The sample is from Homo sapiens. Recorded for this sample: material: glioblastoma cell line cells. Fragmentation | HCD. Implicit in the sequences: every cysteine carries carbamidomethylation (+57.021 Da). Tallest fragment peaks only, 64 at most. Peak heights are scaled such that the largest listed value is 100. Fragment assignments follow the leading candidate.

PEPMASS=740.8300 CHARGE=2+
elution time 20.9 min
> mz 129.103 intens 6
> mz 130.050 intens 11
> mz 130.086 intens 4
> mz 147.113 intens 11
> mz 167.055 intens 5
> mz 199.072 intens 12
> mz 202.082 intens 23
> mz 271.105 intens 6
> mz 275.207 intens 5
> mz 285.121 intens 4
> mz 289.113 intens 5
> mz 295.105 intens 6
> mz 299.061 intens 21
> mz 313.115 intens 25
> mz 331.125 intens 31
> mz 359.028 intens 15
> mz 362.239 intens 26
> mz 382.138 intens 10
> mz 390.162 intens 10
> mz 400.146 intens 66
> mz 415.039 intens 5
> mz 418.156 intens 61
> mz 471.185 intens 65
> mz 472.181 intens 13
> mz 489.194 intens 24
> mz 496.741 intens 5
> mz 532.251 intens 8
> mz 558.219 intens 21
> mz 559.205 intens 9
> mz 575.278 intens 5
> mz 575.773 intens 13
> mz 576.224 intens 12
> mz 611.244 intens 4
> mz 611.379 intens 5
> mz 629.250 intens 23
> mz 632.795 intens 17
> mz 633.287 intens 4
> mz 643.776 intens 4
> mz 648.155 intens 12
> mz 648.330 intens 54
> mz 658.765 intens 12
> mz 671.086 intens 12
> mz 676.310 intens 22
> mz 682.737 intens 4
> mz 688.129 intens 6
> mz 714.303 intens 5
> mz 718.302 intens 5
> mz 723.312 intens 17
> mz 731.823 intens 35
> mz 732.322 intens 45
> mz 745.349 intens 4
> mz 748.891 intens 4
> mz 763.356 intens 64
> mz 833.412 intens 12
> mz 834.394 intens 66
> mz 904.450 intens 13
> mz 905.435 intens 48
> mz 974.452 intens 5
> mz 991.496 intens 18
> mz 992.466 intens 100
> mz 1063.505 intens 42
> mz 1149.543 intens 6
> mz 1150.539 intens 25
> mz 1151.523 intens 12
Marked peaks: 147.113 y1, 275.207 y2, 362.239 y3, 648.330 y6, 833.412 y8, 904.450 y9, 1149.543 y12, 575.278 y12++, 129.103 y1-H2O, 130.086 y1-NH3, 745.349 y7-NH3, 974.452 y10-NH3, 472.181 b5-H2O, 559.205 b6-H2O, 731.823 p-H2O++, 732.322 p-NH3++, 271.105 int(SNS-H2O), 289.113 int(SNS)
Peptide call: (carb)-SSNSASAANGNDSKK (strong)
Mods: carbamylation on the N-terminus | Calculated monoisotopic mass: 1479.6550 Da | Mass error: -6.4 ppm | Intensity explained: 21% | Protein: Polypyrimidine tract-binding protein 1 (PTBP1, P26599) | Location: 32-46 | Neutral mass: 1479.645 Da | Residues the ladder does not order: S1-N3, S4-S6, A8-N9, G10-D12